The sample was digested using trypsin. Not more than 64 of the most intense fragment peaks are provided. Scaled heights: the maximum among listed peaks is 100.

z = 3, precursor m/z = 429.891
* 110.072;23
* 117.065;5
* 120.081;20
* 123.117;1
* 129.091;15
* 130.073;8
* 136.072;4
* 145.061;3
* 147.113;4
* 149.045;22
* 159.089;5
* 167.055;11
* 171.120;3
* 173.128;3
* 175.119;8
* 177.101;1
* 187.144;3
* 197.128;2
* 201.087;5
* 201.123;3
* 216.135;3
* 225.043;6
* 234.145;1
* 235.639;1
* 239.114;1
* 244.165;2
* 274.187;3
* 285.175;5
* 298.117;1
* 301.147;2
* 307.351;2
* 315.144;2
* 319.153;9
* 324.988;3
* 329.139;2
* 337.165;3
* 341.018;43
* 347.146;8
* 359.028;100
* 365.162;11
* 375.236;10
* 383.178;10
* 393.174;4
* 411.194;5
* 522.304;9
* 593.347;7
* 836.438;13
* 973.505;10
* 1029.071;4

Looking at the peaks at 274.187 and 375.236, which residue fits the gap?
The spacing comes out at 101.049. That corresponds to threonine (T), residue mass 101.048.

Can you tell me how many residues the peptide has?
Number of residues: 12.

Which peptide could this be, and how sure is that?
GSGLHGWAFTVR, 99%

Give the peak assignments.
  110.072 imm. H
  117.065 a2
  120.081 imm. F
  145.061 b2
  175.119 y1
  274.187 y2
  315.144 int. GWA
  375.236 y3
  522.304 y4
  593.347 y5
  836.438 y7
  973.505 y8

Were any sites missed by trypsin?
The peptide contains none.

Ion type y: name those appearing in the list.
y1, y2, y3, y4, y5, y7 and y8.

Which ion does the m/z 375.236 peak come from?
The peak at m/z 375.236 comes from y3, that is, the last 3 residues (TVR), charge 1+.